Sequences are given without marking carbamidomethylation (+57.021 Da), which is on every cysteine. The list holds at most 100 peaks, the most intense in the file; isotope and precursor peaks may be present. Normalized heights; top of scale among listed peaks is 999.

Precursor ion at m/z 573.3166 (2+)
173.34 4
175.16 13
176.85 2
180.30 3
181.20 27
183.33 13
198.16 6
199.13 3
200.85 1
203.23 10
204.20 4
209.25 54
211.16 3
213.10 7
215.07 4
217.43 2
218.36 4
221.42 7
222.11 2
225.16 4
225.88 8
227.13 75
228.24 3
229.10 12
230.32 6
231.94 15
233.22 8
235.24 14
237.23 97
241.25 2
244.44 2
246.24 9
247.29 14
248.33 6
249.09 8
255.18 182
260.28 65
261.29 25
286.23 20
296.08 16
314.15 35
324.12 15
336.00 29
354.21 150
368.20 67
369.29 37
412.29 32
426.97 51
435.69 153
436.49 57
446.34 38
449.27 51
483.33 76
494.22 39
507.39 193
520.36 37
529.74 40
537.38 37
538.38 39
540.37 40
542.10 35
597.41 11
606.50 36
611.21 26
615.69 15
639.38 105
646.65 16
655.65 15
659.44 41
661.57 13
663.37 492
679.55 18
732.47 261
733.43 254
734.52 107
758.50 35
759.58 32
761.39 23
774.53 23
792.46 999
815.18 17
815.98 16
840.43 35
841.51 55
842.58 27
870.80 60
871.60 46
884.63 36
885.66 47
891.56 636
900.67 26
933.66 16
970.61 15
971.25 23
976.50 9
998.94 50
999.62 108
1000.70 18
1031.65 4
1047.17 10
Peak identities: 507.39 = y4, 606.50 = y5, 663.37 = y6, 792.46 = y7, 891.56 = y8, 446.34 = y8(2+), 255.18 = b2, 354.21 = b3, 483.33 = b4, 540.37 = b5, 639.38 = b6, 999.62 = b9, 237.23 = b2-H2O, 227.13 = a2, 1000.70 = b9 13C
First choice: [+42.0106]-VLVEGVNM[+15.9949]VK
Confidence: fairly confident
Mods: acetylation on the N-terminus and oxidation on M8
Elemental formula: C50H88N12O16S
Calculated mass: 1144.6162 Da
Error: +2.1 ppm
Matched intensity: 56%
Cleavages seen: 6 of 9
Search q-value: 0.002
Protein's organism: Bacillus subtilis
Precursor neutral mass: 1144.619 Da
Stretches of unproven order: V1-L2, N7-V9

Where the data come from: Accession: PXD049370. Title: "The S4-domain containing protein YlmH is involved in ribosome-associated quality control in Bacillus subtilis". In terms of species, the sample is from Bacillus subtilis subsp. subtilis str. 168. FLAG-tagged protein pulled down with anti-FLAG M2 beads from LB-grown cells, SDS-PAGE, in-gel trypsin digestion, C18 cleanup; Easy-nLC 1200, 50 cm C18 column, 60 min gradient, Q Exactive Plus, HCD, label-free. The sample: strain: 168; material: cells; medium: LB; extract: anti-FLAG affinity pull-down, in-gel tryptic digest. Proteins were digested with trypsin. Instrument used: Q Exactive Plus. Fragment m/z values are accurate only to about 0.5.